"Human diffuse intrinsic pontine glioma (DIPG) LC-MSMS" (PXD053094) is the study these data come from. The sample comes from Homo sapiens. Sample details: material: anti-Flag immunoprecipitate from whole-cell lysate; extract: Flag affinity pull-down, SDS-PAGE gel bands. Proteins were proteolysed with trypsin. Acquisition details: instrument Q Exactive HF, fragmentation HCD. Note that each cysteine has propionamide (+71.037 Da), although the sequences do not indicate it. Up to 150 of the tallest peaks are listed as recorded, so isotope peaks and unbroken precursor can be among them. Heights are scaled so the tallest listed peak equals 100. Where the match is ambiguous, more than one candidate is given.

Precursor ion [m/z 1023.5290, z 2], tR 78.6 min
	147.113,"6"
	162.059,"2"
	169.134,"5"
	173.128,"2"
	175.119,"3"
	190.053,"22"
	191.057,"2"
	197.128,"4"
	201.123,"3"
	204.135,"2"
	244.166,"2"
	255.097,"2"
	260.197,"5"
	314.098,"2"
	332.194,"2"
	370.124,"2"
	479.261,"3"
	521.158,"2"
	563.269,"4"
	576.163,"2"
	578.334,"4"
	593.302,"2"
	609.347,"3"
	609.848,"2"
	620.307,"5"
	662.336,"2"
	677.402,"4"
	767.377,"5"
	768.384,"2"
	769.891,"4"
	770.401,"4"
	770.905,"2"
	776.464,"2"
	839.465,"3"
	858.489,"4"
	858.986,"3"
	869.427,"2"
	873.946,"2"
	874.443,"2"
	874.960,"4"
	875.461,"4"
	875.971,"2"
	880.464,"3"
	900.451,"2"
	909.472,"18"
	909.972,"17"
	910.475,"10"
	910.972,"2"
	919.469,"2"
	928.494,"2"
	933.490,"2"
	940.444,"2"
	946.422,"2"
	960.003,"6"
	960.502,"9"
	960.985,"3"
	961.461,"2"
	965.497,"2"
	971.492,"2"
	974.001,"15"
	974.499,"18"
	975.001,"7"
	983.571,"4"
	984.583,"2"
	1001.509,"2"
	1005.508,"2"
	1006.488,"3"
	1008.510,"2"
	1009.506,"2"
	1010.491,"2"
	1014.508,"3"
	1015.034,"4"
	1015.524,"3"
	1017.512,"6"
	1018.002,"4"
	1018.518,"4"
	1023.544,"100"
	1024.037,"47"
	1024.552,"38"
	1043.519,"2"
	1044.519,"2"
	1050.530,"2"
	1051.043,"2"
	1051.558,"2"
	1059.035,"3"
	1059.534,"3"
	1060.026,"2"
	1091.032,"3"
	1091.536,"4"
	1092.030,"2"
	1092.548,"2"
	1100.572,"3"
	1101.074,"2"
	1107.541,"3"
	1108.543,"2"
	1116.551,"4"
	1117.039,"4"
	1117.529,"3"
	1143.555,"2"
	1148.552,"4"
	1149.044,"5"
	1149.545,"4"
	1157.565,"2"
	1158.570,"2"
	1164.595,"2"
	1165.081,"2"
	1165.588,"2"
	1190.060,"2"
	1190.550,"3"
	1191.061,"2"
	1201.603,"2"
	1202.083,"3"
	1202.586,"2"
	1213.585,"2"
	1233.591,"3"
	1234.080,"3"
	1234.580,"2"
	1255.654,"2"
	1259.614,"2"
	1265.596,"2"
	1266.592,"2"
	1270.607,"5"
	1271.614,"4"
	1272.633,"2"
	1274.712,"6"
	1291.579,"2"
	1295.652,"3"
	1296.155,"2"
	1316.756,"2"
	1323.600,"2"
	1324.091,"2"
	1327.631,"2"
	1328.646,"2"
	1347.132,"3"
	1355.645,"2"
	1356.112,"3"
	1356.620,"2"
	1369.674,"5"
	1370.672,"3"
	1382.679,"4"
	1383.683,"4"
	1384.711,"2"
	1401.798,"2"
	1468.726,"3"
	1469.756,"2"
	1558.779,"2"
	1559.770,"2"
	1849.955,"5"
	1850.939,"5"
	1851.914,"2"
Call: VPPNGLVVYCGTIVTEEGK
Confidence: 0.99
Modifications: only the fixed ones | Elemental formula: C91H148N22O29S | Monoisotopic mass: 2045.0503 Da | Error: -3.4 ppm | Intensity explained: 17% | Cleavages seen: 11 of 18 | Source protein: Eukaryotic peptide chain release factor subunit 1 (ETF1, P62495) | Position in protein: 88-106 | Measured neutral mass: 2045.043 Da | Stretches of unproven order: P3-L6, G11-I13, T15-E17
Peak labels:
  147.113 y1
  204.135 y2
  563.269 y5
  662.336 y6
  933.490 y9
  1107.541 y10
  1270.607 y11
  1369.674 y12
  1468.726 y13
  1849.955 y17
  974.001 y18^2+
  197.128 b2
  578.334 b6
  677.402 b7
  776.464 b8
  1384.711 b13
  965.497 y18-NH3^2+
  169.134 a2
  1015.034 precursor-NH3^2+
  479.261 PPNGL internal
  974.499 y18^2+ isotope
  975.001 y18^2+ 2nd isotope
  1108.543 y10 isotope
  1271.614 y11 isotope
  1370.672 y12 isotope